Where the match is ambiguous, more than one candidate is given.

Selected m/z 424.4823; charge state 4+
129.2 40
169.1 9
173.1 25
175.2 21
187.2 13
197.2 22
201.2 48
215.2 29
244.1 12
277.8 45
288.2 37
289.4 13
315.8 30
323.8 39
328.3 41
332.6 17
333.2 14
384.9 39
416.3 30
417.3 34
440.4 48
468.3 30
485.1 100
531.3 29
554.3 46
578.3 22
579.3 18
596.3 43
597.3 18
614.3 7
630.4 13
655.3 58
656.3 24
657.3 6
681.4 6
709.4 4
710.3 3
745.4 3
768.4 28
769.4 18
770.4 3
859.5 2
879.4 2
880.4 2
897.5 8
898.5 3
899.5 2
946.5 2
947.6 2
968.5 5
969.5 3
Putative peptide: ELKDQIAELTHELR
Confidence in the match: 99%
Elemental formula: C73H123N21O25; Calculated mass: 1693.8999 Da; Precursor error: +0.1 ppm; Share of listed intensity explained: 61%; Bond coverage: 10 of 13; Taxon: Mus musculus; Residues whose order the peaks leave open: E1-D4
Identified fragments: 175.2 = y1 | 288.2 = y2 | 417.3 = y3 | 554.3 = y4 | 277.8 = y4++ | 655.3 = y5 | 328.3 = y5++ | 768.4 = y6 | 384.9 = y6++ | 897.5 = y7 | 968.5 = y8 | 323.8 = y8+++ | 244.1 = b4++ | 614.3 = b5 | 880.4 = y7-NH3 | 468.3 = b4-H2O | 709.4 = b6-H2O | 215.2 = a2 | 485.1 = y8++ or y12+++ | 596.3 = b5-H2O or y10-H2O++ | 656.3 = y5 iso1 | 769.4 = y6 iso1 | 898.5 = y7 iso1 | 969.5 = y8 iso1

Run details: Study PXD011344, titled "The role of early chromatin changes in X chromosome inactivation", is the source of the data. Taxonomy: Mus musculus. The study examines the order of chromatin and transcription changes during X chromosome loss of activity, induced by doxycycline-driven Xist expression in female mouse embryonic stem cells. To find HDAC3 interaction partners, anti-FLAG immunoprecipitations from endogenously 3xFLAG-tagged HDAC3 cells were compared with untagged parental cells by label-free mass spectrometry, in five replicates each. Sample conditions: strain: TX1072 female embryonic stem cell line or derived clone; material: embryonic stem cell nuclear extract; extract: anti-FLAG immunoprecipitation, on-bead digest. For digestion, trypsin was used. The instrument was Orbitrap Fusion, and the fragmentation method was HCD. Low-resolution MS/MS; allow 0.5 m/z on fragment masses.